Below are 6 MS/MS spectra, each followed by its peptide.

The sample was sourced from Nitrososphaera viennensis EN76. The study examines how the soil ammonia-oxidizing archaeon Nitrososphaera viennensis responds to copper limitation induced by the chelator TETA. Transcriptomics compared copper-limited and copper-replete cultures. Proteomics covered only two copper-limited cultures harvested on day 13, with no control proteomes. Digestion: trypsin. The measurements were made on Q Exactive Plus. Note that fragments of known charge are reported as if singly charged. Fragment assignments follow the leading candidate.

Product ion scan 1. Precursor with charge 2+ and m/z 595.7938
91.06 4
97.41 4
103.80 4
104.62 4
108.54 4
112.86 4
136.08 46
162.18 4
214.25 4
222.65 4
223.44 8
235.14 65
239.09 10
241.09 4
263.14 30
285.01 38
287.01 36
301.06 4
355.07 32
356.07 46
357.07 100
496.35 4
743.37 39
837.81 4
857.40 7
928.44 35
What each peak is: 743.37 is y7, 857.40 is y8, 928.44 is y9, 263.14 is b2, 235.14 is a2, 136.08 is imm(Y)
Proposed peptide: YVANPADEGVR - 90%
Modifications: none; Calculated monoisotopic mass: 1189.5728 Da; Protein match: Sulfurtransferase (NVIE_000340, A0A060HM05); Taxon: Nitrososphaera viennensis

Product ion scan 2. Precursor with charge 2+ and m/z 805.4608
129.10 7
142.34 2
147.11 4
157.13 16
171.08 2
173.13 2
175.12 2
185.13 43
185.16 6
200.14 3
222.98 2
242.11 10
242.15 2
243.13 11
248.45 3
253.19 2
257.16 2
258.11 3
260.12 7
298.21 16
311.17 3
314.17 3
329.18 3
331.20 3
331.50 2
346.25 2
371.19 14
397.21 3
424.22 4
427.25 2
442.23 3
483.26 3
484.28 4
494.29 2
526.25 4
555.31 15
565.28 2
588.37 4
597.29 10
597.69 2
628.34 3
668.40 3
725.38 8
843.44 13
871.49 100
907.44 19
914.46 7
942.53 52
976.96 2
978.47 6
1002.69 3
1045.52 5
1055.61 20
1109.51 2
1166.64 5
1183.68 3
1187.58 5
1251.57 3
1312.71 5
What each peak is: 147.11 is y1, 346.25 is y3, 588.37 is y5, 871.49 is y8, 942.53 is y9, 1055.61 is y10, 1183.68 is y11, 1312.71 is y12, 185.13 is b2, 298.21 is b3, 427.25 is b4, 555.31 is b5, 668.40 is b6, 129.10 is y1-H2O, 1166.64 is y11-NH3, 157.13 is a2, 200.14 is int. AK, 242.15 is int. QL, 243.13 is int. LE, 258.11 is int. EQ, 311.17 is int. EAK-H2O, 314.17 is int. LEA, 329.18 is int. EAK, 371.19 is int. LEQ, 397.21 is int. PGEL, 442.23 is int. EQLA, 484.28 is int. LLEQ, 526.25 is int. PGELE, 597.29 is int. PGELEA
Proposed peptide: ALLEQLAPGELEAKK - 99%
Modifications: none; Calculated monoisotopic mass: 1608.9087 Da; Protein match: Glutamate--tRNA ligase (gltX, A0A060HN78); Taxon: Nitrososphaera viennensis

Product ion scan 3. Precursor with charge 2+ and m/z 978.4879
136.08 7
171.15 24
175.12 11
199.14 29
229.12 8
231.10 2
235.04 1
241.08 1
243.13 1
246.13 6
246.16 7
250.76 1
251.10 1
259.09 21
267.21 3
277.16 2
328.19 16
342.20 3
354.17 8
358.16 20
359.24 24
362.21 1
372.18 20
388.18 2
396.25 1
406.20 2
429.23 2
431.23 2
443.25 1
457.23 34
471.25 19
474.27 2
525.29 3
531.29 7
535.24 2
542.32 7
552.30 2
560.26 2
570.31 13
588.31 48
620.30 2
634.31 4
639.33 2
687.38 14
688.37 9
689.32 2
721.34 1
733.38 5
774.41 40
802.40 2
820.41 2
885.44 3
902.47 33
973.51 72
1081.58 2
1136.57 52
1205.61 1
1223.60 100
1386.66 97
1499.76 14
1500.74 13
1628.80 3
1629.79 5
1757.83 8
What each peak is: 175.12 is y1, 246.16 is y2, 359.24 is y3, 474.27 is y4, 531.29 is y5, 588.31 is y6, 687.38 is y7, 774.41 is y8, 902.47 is y9, 973.51 is y10, 1136.57 is y11, 1223.60 is y12, 1386.66 is y13, 1628.80 is y15, 1757.83 is y16, 199.14 is b2, 328.19 is b3, 457.23 is b4, 570.31 is b5, 733.38 is b6, 820.41 is b7, 885.44 is y9-NH3, 552.30 is b5-H2O, 802.40 is b7-H2O, 171.15 is a2, 429.23 is a4, 542.32 is a5, 229.12 is int. VE, 231.10 is int. EE-CO, 241.08 is int. EE-H2O, 243.13 is int. EL, 251.10 is int. YS, 259.09 is int. EE, 277.16 is int. LY, 354.17 is int. EEL-H2O, 358.16 is int. VEE, 372.18 is int. EEL, 388.18 is int. ELY-H2O, 406.20 is int. ELY, 471.25 is int. VEEL, 535.24 is int. EELY, 136.08 is imm(Y), 1629.79 is y15 M+1
Proposed peptide: VVEELYSYAQSVGGDIAR - 99%
Modifications: none; Calculated monoisotopic mass: 1954.9636 Da; Protein match: Cell division protein SepF (NVIE_000440, A0A060HM15); Taxon: Nitrososphaera viennensis

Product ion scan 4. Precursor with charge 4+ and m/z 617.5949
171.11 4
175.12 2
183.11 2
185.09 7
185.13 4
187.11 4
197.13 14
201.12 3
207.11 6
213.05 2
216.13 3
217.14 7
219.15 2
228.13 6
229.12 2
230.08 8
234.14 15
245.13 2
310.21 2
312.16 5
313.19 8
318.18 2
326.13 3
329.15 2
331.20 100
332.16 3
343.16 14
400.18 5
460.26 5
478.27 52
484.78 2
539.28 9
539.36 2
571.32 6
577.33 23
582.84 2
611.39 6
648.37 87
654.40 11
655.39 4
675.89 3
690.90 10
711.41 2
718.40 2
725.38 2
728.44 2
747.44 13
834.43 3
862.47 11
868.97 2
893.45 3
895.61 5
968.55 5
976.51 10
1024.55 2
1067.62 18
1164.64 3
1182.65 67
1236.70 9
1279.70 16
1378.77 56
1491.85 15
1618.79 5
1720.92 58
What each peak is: 234.14 is y2, 331.20 is y3, 478.27 is y4, 577.33 is y5, 648.37 is y6, 747.44 is y7, 862.47 is y8, 976.51 is y9, 185.13 is b2, 539.36 is b5, 654.40 is b6, 711.41 is b7, 968.55 is b9, 484.78 is b9²⁺, 1067.62 is b10, 1182.65 is b11, 1279.70 is b12, 1378.77 is b13, 460.26 is b13³⁺, 1491.85 is b14, 1720.92 is b16, 216.13 is y2-H2O, 313.19 is y3-H2O, 1164.64 is b11-H2O, 171.11 is int. AV, 185.09 is int. PS, 197.13 is int. PV, 201.12 is int. EV-CO, 228.13 is int. LN, 229.12 is int. EV, 230.08 is int. ND, 245.13 is int. FP, 310.21 is int. PVL, 312.16 is int. VDP, 318.18 is int. AVF, 329.15 is int. NDV, 332.16 is int. FPS, 343.16 is int. LND, 400.18 is int. NDVA, 539.28 is int. PVLND
Proposed peptide: LAVRVDGKEVDPVLNDVAVFPSK - 99%
Modifications: none; Calculated monoisotopic mass: 2466.3482 Da; Protein match: NAD kinase (nadK, A0A060HGP1); Taxon: Nitrososphaera viennensis

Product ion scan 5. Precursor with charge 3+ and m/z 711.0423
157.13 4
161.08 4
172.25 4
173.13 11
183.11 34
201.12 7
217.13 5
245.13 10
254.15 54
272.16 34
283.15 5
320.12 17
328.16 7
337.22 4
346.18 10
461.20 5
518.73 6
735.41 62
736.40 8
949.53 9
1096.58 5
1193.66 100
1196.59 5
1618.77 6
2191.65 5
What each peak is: 735.41 is y6, 949.53 is y8, 1193.66 is y10, 201.12 is b2, 272.16 is b3, 183.11 is b2-H2O, 254.15 is b3-H2O, 173.13 is a2, 217.13 is int. PF-CO, 245.13 is int. PF, 320.12 is int. FDG, 346.18 is int. PFT, 461.20 is int. PFTD
Proposed peptide: LSALYFDGAPFTLPFTDKK - 90%
Modifications: none; Calculated monoisotopic mass: 2130.1037 Da; Protein match: Uncharacterized protein (NVIE_011220, A0A060HIK0); Taxon: Nitrososphaera viennensis

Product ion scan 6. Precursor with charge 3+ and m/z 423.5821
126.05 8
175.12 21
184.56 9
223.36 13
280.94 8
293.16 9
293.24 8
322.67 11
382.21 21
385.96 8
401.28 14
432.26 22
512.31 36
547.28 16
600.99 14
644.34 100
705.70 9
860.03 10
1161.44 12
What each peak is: 175.12 is y1, 432.26 is y4, 547.28 is y5, 644.34 is y6, 322.67 is y6²⁺, 512.31 is b5
Proposed peptide: KAALQIPDSVAR - 90%
Modifications: none; Calculated monoisotopic mass: 1267.7248 Da; Protein match: Luciferase-like monooxygenase family protein (NVIE_015060, A0A060HKE5); Taxon: Nitrososphaera viennensis